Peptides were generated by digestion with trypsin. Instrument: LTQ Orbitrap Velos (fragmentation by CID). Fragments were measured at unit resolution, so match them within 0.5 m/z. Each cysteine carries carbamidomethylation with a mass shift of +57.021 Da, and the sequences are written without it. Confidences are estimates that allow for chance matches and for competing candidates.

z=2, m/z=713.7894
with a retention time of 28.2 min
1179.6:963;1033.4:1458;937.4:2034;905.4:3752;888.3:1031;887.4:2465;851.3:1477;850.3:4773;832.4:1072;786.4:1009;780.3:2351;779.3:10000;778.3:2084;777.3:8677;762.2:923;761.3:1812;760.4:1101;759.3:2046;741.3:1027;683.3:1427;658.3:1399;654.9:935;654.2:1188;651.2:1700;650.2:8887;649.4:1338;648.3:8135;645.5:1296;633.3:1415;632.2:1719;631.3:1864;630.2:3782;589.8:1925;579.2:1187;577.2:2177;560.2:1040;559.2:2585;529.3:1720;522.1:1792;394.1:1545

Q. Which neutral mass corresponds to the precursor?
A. The neutral mass is 1425.564 Da, from (m/z − 1.00728) × 2.

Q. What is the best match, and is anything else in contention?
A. DDYQGAEASNQQT
Chance of being right: 0.99

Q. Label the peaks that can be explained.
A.
| m/z | ion |
|---|---|
| 394.1 | b3+ |
| 522.1 | b4+ |
| 559.2 | y5-H2O+ |
| 577.2 | y5+ |
| 579.2 | b5+ |
| 648.3 | y6+ |
| 649.4 | y6+ M+1 |
| 650.2 | b6+ |
| 651.2 | b6+ M+1 |
| 759.3 | y7-H2O+ |
| 760.4 | y7-H2O+ M+1 |
| 761.3 | b7-H2O+ |
| 777.3 | y7+ |
| 778.3 | y7+ M+1 |
| 779.3 | b7+ |
| 780.3 | b7+ M+1 |
| 850.3 | b8+ |
| 851.3 | b8+ M+1 |
| 905.4 | y9+ |
| 937.4 | b9+ |
| 1033.4 | y10+ or b10-H2O+ |
| 1179.6 | b11+ or y11-NH3+ |

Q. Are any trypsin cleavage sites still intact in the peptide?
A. No site was missed.

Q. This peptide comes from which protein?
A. P146 adhesin like-protein, p97 paralog (p146, Q5ZZM3, Mesomycoplasma hyopneumoniae), residues 1273 to 1285.

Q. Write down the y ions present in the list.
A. y5, y6, y7 and y9.